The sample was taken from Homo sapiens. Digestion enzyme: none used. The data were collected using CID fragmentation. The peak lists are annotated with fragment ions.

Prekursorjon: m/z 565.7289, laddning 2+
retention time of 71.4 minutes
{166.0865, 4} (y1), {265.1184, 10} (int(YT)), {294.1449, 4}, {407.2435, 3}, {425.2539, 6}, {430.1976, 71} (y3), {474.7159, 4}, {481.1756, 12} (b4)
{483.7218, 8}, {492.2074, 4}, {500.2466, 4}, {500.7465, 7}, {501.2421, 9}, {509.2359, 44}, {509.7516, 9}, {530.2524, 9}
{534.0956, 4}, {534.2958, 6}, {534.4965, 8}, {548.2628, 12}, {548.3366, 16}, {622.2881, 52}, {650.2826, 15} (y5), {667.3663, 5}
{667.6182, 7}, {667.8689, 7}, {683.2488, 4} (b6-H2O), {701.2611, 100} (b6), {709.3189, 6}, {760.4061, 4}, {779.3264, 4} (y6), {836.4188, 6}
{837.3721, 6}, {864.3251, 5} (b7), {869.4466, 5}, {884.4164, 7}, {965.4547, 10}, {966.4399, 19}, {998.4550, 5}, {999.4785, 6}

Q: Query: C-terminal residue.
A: Phenylalanine (F).

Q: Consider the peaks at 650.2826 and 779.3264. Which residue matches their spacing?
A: The spacing of 129.0438 matches glutamate (E), whose residue mass is 129.0426.

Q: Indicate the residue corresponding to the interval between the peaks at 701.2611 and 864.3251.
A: A difference of 163.0640 is observed; it matches tyrosine (Y), residue mass 163.0633.

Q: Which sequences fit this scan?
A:
- GYMEGYYTF - confident

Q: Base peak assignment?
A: The identity of the m/z 701.2611 peak is b6: the first 6 residues (GYMEGY), charge 1+.

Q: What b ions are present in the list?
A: b4, b6 and b7.

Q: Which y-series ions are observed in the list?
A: y1, y3, y5 and y6.

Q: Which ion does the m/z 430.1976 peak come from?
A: mz=430.1976; ion=y3; description=the last 3 residues (YTF), charge 1+